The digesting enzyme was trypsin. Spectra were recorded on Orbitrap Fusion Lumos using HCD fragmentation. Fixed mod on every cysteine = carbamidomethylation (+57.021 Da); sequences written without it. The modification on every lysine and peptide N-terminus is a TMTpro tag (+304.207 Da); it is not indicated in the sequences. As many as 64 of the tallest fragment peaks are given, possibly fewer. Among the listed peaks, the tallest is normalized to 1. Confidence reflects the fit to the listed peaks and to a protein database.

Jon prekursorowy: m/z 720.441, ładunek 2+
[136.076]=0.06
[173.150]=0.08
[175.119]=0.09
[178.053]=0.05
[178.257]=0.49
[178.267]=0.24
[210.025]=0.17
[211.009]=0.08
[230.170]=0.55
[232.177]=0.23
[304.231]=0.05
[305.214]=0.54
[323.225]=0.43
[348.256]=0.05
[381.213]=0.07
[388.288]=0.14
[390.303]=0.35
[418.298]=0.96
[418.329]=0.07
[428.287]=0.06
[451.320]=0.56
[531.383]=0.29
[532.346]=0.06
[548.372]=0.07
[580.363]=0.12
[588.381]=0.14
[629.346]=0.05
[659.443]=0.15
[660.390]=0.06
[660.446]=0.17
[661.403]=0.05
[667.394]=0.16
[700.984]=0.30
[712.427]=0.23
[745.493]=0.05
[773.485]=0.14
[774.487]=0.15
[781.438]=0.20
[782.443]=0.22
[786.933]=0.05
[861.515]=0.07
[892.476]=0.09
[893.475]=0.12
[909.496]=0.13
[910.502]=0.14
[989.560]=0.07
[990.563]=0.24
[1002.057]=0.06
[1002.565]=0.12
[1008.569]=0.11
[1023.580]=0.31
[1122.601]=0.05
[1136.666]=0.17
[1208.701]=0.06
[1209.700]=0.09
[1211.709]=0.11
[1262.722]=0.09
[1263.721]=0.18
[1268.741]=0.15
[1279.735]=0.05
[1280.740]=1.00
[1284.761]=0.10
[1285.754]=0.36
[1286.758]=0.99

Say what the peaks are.
418.298  b1
451.320  y1
305.214  intact tag
390.303  a1
531.383  b2
781.438  y4
667.394  y3
659.443  b3
910.502  y5 isotope
773.485  b4
909.496  y5
580.363  y2
892.476  y5-17
989.560  b6
745.493  a4

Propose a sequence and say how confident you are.
LLQNSEK
P(correct): 99%
Other contenders: none close